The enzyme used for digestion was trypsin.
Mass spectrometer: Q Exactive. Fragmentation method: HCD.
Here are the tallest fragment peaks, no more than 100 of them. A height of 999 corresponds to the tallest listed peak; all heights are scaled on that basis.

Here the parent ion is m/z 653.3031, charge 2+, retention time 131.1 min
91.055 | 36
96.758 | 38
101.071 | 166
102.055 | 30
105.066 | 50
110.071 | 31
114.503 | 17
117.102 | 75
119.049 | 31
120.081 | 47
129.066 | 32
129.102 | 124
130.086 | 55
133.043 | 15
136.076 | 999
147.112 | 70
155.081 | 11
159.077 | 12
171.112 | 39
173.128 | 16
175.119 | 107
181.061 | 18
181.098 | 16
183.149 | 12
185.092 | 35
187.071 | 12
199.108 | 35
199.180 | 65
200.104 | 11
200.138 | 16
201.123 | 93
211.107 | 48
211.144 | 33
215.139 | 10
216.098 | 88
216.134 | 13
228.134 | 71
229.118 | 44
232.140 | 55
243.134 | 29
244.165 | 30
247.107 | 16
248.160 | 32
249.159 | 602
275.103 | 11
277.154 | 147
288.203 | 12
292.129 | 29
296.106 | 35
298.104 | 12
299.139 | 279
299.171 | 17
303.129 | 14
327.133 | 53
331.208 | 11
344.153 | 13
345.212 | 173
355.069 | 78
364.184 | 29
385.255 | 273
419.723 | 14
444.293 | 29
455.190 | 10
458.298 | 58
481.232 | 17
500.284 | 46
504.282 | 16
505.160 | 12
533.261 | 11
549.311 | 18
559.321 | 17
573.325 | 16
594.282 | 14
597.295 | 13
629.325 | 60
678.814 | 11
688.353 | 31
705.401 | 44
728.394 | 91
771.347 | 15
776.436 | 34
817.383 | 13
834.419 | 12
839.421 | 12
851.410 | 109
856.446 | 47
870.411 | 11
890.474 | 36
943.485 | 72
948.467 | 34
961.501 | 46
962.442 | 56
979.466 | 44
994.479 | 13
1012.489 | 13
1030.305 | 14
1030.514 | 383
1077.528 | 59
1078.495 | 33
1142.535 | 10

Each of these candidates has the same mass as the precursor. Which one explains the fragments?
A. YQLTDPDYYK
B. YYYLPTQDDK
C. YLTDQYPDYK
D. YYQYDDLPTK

D
Looking at matched b and y ions, we get 3 for A, 4 for B, 3 for C and 11 for D.

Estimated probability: 0.99
Interpreted peaks: 101.07 -> immonium Q, 129.10 -> y1-H2O, 130.09 -> y1-NH3, 136.08 -> immonium Y, 147.11 -> y1, 248.16 -> y2, 299.14 -> a2, 327.13 -> b2, 345.21 -> y3, 455.19 -> b3, 458.30 -> y4, 481.23 -> y8-H2O^2, 573.33 -> y5, 688.35 -> y6, 851.41 -> y7, 962.44 -> y8-NH3, 979.47 -> y8, 1142.54 -> y9
Likely also present: YISSQVEDPIR/2 at m/z 653.84, with 175.12 -> y1, 277.15 -> b2, 288.20 -> y2, 364.18 -> b3, 385.26 -> y3, 500.28 -> y4, 629.33 -> y5, 728.39 -> y6, 856.45 -> y7, 943.49 -> y8, 1030.51 -> y9